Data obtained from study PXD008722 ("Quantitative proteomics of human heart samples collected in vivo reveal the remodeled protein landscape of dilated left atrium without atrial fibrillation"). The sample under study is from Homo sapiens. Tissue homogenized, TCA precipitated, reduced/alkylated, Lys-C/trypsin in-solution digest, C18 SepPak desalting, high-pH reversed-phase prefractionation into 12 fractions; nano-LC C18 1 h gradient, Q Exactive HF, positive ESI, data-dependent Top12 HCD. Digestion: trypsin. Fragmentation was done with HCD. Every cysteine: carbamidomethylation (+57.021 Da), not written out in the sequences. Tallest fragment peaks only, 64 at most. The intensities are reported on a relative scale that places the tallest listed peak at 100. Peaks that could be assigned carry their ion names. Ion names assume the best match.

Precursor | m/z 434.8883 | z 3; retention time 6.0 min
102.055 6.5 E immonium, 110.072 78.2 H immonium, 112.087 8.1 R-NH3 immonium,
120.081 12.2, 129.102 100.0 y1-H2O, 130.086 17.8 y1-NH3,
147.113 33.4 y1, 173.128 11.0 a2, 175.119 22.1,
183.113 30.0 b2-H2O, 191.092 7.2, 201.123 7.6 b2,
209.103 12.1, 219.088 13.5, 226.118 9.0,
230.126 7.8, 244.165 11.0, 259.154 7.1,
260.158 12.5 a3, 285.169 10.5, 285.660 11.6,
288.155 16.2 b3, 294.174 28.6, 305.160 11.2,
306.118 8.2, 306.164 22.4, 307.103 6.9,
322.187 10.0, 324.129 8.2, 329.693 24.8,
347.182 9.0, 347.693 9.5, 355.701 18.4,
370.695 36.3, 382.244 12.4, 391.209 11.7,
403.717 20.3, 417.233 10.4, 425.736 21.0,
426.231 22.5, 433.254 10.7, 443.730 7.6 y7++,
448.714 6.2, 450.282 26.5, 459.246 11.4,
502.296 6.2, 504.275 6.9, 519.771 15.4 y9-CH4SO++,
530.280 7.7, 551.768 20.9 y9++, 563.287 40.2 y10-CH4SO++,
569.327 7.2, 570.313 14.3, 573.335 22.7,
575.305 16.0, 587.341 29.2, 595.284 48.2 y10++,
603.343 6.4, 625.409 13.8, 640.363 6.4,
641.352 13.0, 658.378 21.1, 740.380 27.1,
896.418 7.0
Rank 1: ISSEAHREVM[Oxidation]K, probability 0.99
Modified residues: oxidation on M10
Formula: C53H91N17O19S
Theoretical neutral mass: 1301.6398 Da
Precursor mass error: +2.5 ppm
Intensity explained: 40%
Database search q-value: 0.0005